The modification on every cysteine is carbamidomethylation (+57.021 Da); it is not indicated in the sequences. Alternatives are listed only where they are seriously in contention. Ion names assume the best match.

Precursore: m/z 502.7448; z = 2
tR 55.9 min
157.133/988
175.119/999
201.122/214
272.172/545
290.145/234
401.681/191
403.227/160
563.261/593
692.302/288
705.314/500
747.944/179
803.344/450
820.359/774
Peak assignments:
175.12 y1+ +R
290.15 y2+ +D
403.23 y3+ +I
563.26 y4+ +C
692.30 y5+ +E
820.36 y6+ +Q
401.68 y6-H2O++
157.13 a2+
Putative peptide: ALQECIDR (99%)
Mods: only the fixed ones; Molecular formula: C40H69N13O15S; Theoretical neutral mass: 1003.4757 Da; Matched intensity: 69%; Cleavages seen: 6 of 7; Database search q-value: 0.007; Precursor neutral mass: 1003.475 Da; Order not shown by the fragments: A1-L2

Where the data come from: Recorded for this sample: organism: Trichodesmium; material: colonies of mixed morphology; setting: open ocean surface, subtropical Atlantic; extract: SDS protein extract, tryptic digest. The protein sample was treated with trypsin for digestion. Measurements were performed with Q Exactive HF as the instrument.